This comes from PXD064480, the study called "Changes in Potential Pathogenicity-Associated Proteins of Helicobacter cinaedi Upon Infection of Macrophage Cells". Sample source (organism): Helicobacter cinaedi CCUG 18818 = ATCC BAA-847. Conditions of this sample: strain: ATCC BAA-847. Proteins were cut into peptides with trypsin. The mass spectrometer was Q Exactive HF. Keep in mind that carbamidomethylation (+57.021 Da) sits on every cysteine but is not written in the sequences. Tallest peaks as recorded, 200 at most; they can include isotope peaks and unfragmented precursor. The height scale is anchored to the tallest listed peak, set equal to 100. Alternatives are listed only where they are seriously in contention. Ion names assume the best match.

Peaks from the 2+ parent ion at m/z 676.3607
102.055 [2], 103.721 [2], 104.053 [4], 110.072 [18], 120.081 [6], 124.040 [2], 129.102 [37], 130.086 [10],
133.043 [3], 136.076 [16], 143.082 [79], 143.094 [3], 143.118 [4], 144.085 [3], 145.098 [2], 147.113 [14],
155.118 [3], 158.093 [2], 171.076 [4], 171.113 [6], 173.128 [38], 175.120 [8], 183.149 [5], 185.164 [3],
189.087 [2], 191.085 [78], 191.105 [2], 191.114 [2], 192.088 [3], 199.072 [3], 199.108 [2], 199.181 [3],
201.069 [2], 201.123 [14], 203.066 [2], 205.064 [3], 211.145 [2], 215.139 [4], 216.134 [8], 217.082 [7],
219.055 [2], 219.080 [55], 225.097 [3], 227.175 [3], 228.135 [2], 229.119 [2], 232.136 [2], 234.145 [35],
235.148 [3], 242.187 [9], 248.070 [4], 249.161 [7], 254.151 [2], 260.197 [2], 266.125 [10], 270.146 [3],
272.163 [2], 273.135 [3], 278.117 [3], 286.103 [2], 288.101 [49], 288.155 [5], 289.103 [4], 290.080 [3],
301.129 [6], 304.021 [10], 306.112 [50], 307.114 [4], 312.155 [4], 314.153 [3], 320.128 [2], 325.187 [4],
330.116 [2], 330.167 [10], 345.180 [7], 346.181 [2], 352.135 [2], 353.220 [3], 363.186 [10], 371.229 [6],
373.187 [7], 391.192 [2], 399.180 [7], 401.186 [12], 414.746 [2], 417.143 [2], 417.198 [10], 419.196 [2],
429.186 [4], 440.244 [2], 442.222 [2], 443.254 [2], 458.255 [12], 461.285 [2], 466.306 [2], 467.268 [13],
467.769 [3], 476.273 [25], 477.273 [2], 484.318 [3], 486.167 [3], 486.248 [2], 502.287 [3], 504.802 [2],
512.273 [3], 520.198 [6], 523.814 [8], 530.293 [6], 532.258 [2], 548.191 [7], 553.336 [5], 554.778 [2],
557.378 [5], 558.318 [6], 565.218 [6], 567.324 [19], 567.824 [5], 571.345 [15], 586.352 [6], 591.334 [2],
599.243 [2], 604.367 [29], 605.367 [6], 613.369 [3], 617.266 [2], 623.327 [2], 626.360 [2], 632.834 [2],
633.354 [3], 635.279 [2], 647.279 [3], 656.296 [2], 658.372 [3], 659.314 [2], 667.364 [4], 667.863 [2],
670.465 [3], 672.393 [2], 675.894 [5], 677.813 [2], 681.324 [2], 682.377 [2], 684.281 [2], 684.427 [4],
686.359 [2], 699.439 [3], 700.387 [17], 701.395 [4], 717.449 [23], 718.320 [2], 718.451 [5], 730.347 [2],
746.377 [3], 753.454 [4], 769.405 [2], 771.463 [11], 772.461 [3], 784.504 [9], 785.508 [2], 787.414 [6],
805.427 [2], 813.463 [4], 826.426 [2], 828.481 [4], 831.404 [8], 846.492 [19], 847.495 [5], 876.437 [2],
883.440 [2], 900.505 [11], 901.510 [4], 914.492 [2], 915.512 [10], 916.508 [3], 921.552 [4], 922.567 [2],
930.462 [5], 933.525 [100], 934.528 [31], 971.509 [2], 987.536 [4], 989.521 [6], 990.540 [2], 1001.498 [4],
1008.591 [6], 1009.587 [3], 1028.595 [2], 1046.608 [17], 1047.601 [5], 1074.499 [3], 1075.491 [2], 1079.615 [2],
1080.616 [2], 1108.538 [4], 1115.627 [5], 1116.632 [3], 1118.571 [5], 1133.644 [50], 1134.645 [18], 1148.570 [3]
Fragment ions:
m/z 102.06: immonium E
m/z 104.05: immonium M
m/z 129.10: y1-H2O
m/z 130.09: y1-NH3
m/z 147.11: y1
m/z 173.13: SI-CO internal
m/z 189.09: SE-CO internal
m/z 191.09: a2
m/z 192.09: a2 iso1
m/z 199.07: SE-H2O internal
m/z 201.07: b2-H2O
m/z 201.12: SI internal
m/z 216.13: y2-H2O
m/z 217.08: SE internal
m/z 219.08: b2
m/z 234.15: y2
m/z 235.15: y2 iso1
m/z 242.19: IK internal
m/z 270.15: SIS-H2O internal
m/z 278.12: a3
m/z 288.10: b3-H2O
m/z 288.16: SIS internal
m/z 289.10: b3-H2O iso1
m/z 306.11: b3
m/z 307.11: b3 iso1
m/z 312.16: ISE-H2O internal
m/z 330.17: ISE internal
m/z 345.18: y3-H2O
m/z 346.18: y3-H2O iso1
m/z 353.22: EIK-H2O internal
m/z 363.19: y3
m/z 371.23: EIK internal
m/z 401.19: b4-H2O
m/z 414.75: y7-H2O^2
m/z 417.20: SISE internal
m/z 419.20: b4
m/z 443.25: ISEI internal
m/z 467.27: y8^2
m/z 467.77: y8^2 iso1
m/z 476.27: y4
m/z 477.27: y4 iso1
m/z 523.81: y9^2
m/z 558.32: y10-H2O^2
m/z 567.32: y10^2
m/z 567.82: y10^2 iso1
m/z 586.35: y5-H2O
m/z 604.37: y5
m/z 605.37: y5 iso1
m/z 617.27: b6-H2O
m/z 699.44: y6-H2O
m/z 717.45: y6
m/z 718.45: y6 iso1
m/z 730.35: b7-H2O
m/z 828.48: y7-H2O
m/z 846.49: y7
m/z 847.50: y7 iso1
m/z 915.51: y8-H2O
m/z 916.51: y8-H2O iso1
m/z 933.53: y8
m/z 934.53: y8 iso1
m/z 1028.60: y9-H2O
m/z 1046.61: y9
m/z 1115.63: y10-H2O
m/z 1116.63: y10-H2O iso1
m/z 1118.57: b10
m/z 1133.64: y10
m/z 1134.65: y10 iso1
Leading candidate: SMSISEIKLESK
Estimated probability: 99%
Could also be: none
PTMs: none; Elemental formula: C57H102N14O21S; Calculated mass: 1350.7065 Da; Matched intensity: 61%; Backbone bonds with an ion: 10 of 11; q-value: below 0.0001; From protein: Cyclic pyranopterin monophosphate synthase (moaC, A0AAI8MMF1); Position in protein: 135-146; Precursor neutral mass: 1350.707 Da; Order not fixed by the main ion series: S1-M2